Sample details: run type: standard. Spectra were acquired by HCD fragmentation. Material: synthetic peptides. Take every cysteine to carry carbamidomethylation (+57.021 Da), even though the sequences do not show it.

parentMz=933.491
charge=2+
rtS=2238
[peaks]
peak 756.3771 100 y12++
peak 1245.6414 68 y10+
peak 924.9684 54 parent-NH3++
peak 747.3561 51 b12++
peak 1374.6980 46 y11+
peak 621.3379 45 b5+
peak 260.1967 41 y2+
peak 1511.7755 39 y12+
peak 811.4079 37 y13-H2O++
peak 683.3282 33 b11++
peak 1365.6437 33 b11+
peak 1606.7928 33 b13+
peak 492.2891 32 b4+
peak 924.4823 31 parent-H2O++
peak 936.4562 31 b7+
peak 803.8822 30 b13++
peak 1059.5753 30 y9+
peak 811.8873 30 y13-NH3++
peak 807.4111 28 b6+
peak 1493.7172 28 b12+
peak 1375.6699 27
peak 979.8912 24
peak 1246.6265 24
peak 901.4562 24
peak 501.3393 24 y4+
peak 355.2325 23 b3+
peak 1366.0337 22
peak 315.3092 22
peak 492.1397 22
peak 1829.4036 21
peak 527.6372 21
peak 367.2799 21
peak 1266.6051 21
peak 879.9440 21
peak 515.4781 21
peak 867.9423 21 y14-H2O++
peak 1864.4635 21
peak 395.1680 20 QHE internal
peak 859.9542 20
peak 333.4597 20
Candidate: LLQHEWEESNVQILK (almost certain, 99%)
Monoisotopic mass: 1864.9683 Da
Share of listed intensity explained: 72%
Residues whose order the peaks leave open: L1-Q3, E8-V11, L14-K15